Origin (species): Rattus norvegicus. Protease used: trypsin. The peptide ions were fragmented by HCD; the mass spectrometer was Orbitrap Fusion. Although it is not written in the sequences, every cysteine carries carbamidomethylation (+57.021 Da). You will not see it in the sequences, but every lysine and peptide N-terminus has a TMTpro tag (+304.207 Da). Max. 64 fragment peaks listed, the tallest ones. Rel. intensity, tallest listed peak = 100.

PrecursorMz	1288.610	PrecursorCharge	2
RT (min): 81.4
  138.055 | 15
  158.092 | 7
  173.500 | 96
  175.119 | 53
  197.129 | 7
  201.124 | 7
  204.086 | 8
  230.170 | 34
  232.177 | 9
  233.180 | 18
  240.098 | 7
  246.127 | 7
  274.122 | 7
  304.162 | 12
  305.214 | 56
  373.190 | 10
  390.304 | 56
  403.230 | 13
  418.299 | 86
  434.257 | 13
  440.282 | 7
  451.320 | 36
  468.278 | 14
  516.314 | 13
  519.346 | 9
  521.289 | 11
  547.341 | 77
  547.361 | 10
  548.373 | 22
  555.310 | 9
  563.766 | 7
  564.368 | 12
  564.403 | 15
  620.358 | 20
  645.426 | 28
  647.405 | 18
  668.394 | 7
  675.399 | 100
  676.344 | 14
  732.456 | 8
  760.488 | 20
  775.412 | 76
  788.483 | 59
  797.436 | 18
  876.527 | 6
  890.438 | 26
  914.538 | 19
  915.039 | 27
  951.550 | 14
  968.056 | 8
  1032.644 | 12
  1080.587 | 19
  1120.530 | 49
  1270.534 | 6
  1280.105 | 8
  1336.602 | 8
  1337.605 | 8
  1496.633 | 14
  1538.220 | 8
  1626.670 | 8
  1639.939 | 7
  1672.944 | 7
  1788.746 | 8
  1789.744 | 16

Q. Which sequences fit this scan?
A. LEQIYECTDTEDVCIVER, almost certain

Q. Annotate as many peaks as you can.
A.
158.092,y1-NH3+
175.119,y1+
246.127,internal CI-CO
274.122,internal CI
304.162,y2+
305.214,tag ion
373.190,internal VCI
390.304,a1+
403.230,y3+
418.299,b1+
516.314,y4+
519.346,a2+
547.341,b2+
647.405,a3+
675.399,b3+
676.344,y5+
760.488,a4+
775.412,y6+
788.483,b4+
890.438,y7+
951.550,b5+
1080.587,b6+
1120.530,y9+
1280.105,precursor-NH3++
1336.602,y11+
1337.605,y11+ isotope
1496.633,y12+
1788.746,y14+
1789.744,y14+ isotope

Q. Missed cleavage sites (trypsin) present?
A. Missed sites: 0.

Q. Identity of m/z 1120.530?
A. It is y9+ at m/z 1120.530: the last 9 residues (TEDVCIVER), charge 1+.

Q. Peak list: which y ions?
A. y1, y2, y3, y4, y5, y6, y7, y9, y11, y12 and y14.

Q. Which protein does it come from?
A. WD repeat domain phosphoinositide-interacting protein 2 (Wipi2, Q6AY57), residues 46 to 63.